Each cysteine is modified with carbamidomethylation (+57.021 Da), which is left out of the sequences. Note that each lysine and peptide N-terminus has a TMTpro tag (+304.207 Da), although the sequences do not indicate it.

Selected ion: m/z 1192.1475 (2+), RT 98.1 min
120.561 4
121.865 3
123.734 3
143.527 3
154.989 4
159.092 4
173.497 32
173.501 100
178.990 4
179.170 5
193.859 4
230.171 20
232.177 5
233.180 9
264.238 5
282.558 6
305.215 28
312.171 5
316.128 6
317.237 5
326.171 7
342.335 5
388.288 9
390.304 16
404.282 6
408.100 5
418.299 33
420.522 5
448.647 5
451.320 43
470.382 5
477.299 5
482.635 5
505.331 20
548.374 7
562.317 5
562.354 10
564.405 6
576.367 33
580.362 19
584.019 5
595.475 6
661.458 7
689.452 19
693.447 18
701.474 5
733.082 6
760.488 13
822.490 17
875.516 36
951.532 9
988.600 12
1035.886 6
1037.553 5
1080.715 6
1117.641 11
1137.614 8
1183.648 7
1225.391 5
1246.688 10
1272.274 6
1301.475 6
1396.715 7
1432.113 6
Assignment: LSALADLEEWEELEK (very strong)
Mods: only the fixed ones | Elemental formula: C95[13C]14H173N19[15N]4O35 | Bond coverage: 14 of 14 | Species: Rattus norvegicus | Order not fixed by the main ion series: none
Peak identities: 451.32 [y1], 580.36 [y2], 693.45 [y3], 822.49 [y4], 951.53 [y5], 1137.61 [y6], 418.30 [b1], 505.33 [b2], 576.37 [b3], 689.45 [b4], 760.49 [b5], 875.52 [b6], 988.60 [b7], 1117.64 [b8], 1246.69 [b9], 562.35 [y2-H2O], 390.30 [a1], 548.37 [a3], 661.46 [a4], 316.13 [internal-EW], 159.09 [imm W], 305.22 [intact tag]

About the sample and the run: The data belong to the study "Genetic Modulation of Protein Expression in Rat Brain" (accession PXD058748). Sample origin: Rattus norvegicus. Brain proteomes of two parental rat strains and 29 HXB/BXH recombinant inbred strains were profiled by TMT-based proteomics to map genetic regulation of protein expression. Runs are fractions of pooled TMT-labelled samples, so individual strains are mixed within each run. The sample: material: whole brain. Enzyme: trypsin. The mass spectrometer used was Orbitrap Fusion, with HCD as the fragmentation method.